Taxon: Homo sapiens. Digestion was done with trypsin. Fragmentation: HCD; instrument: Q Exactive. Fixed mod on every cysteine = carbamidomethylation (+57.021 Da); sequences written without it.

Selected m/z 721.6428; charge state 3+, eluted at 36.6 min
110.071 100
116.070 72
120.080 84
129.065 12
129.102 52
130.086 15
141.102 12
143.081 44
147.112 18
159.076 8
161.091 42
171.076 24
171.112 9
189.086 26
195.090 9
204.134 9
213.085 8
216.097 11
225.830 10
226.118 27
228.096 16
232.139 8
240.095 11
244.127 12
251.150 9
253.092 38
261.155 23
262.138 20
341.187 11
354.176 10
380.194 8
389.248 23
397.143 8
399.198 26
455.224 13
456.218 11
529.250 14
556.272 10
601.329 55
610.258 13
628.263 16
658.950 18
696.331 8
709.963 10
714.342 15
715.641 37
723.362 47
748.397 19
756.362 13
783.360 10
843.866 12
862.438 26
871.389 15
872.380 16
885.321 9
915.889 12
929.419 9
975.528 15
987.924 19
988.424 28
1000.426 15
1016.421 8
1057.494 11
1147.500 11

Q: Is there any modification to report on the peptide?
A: None.

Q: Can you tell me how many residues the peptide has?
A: Length: 20 residues.

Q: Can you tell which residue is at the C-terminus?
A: Lysine [K].

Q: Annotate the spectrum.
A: 147.112 -> y1; 262.138 -> y2; 399.198 -> y3; 628.263 -> y5; 756.362 -> y6; 871.389 -> y7; 1000.426 -> y8; 1147.500 -> y9; 843.866 -> y14++; 872.380 -> y15++; 915.889 -> y16++; 987.924 -> y18++; 658.950 -> y18+++; 189.086 -> b2; 1016.421 -> b11; 129.102 -> y1-H2O; 130.086 -> y1-NH3; 244.127 -> y2-H2O; 610.258 -> y5-H2O; 171.076 -> b2-H2O; 228.096 -> b3-H2O; 885.321 -> b10-H2O; 161.091 -> a2; 988.424 -> a11; 715.641 -> prec-H2O+++; 159.076 -> int TG; 253.092 -> int HD; 397.143 -> int SGHD; 110.071 -> H immonium; 120.080 -> F immonium

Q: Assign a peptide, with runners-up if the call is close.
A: STGSSGHDSSLFEDKNDHDK
ID confidence: 99%